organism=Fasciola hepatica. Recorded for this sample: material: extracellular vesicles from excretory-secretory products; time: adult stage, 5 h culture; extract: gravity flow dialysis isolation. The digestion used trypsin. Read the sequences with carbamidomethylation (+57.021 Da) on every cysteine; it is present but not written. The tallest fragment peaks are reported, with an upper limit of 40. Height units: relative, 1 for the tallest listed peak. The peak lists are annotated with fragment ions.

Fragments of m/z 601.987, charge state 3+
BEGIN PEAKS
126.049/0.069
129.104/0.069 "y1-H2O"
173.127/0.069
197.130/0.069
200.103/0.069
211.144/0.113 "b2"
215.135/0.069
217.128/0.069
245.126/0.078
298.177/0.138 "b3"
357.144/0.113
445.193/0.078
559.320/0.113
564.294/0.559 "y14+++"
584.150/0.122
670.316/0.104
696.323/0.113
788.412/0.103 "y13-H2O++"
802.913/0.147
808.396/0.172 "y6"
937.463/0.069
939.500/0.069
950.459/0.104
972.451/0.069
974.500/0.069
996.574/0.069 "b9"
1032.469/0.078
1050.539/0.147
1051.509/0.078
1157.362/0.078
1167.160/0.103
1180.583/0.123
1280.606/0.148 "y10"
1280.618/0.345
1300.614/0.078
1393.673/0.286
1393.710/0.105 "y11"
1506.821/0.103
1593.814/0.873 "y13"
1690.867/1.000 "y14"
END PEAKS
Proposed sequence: IPSLLTEIEDRDQFK 0.99
Mods: none
Calculated monoisotopic mass: 1802.9414 Da
Intensity explained: 52%
Cleavages seen: 6 of 14
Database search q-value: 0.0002
From protein: Defective in cullin neddylation protein (D915_006727, A0A4E0R8W9)
Protein positions: 138-152
Taxon: Fasciola hepatica
Measured neutral mass: 1802.939 Da
Stretches of unproven order: T6-E9, D10-K15